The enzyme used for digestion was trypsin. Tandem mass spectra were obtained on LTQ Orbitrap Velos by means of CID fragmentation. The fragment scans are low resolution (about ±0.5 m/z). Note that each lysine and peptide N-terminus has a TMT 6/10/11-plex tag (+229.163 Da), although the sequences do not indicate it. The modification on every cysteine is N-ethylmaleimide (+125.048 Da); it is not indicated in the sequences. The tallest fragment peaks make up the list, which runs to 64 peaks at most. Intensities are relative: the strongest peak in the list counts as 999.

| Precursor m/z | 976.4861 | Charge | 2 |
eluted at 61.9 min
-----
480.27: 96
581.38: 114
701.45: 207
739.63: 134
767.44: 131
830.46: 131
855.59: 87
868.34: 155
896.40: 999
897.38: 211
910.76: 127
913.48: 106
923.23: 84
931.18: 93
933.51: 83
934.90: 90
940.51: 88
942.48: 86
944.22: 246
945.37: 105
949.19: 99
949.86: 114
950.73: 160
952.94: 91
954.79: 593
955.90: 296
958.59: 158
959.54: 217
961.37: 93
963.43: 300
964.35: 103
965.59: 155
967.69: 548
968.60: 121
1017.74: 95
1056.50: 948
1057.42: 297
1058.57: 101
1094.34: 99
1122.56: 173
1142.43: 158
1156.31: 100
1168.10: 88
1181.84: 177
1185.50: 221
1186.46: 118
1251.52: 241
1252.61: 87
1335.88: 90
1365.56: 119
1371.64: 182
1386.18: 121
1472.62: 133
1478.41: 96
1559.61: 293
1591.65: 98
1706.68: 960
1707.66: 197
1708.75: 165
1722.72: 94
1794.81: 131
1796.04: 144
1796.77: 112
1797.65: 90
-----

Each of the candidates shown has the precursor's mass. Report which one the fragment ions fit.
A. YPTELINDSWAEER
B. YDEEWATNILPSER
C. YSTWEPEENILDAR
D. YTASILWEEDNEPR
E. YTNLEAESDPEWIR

Best fit: C

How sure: 0.99
Peaks accounted for: {"b(2)": 480.27, "b(3)": 581.38, "y(6)": 701.45, "b(4)": 767.44, "y(7)": 830.46, "a(5)": 868.34, "b(5)": 896.40, "b(5) isotope": 897.38, "y(8)-NH3": 942.48, "y(8)": 959.54, "a(6)": 965.59, "parent-H2O 2+": 967.69, "y(9)": 1056.50, "y(9) isotope": 1057.42, "b(7)": 1122.56, "y(10)": 1185.50, "y(10) isotope": 1186.46, "b(8)": 1251.52, "b(8) isotope": 1252.61, "b(9)": 1365.56, "y(11)": 1371.64, "y(12)": 1472.62, "y(13)": 1559.61, "b(11)": 1591.65, "b(12)": 1706.68, "b(12) isotope": 1707.66}